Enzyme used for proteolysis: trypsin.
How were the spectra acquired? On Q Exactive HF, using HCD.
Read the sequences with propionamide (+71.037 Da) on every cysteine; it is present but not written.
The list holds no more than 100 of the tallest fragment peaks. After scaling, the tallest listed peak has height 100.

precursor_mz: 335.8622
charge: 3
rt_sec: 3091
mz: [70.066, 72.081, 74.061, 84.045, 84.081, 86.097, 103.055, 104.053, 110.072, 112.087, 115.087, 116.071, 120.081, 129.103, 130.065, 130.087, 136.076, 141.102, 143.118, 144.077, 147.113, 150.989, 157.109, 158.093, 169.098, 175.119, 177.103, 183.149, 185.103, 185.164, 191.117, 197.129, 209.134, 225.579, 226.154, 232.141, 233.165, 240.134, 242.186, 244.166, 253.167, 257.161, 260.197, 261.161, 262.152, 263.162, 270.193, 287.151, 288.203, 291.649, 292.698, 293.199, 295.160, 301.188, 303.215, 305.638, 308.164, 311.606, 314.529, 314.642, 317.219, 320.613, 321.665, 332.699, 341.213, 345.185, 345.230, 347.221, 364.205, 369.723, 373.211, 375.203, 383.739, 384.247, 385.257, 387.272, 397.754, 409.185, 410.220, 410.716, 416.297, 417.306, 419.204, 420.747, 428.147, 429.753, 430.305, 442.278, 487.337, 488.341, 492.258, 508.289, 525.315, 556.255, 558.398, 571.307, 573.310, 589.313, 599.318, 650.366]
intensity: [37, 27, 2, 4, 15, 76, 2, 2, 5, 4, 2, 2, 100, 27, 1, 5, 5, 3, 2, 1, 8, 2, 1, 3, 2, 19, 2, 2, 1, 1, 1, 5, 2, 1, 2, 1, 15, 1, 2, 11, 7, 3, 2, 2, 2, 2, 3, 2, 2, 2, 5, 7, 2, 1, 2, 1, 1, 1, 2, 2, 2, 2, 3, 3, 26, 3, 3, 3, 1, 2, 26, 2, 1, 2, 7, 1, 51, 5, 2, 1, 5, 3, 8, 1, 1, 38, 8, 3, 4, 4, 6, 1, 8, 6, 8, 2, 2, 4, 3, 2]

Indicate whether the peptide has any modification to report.
Yes, oxidation on M5.

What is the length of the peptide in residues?
8 residues.

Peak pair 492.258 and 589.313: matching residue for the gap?
Observed difference: 97.055. Matching residue: proline (P). Residue mass: 97.053.

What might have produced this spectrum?
FIRPM(ox)GLR
Conf.: 99%
Alternatives: -

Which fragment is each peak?
70.066 [imm P], 86.097 [imm L/I], 104.053 [imm M], 112.087 [imm R-NH3], 120.081 [imm F], 157.109 [y1-H2O], 158.093 [y1-NH3], 175.119 [y1], 209.134 [b3^2], 233.165 [a2], 261.161 [b2], 263.162 [y5-CH4SO^2], 270.193 [y2-H2O], 288.203 [y2], 295.160 [y5^2], 314.529 [parent-CH4SO^3], 341.213 [y6-CH4SO^2], 373.211 [y6^2], 397.754 [y7-CH4SO^2], 429.753 [y7^2], 492.258 [y4], 525.315 [y5-CH4SO], 589.313 [y5]

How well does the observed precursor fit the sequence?
The calculated m/z equals 335.8603; accordingly, the error equals +5.8 ppm.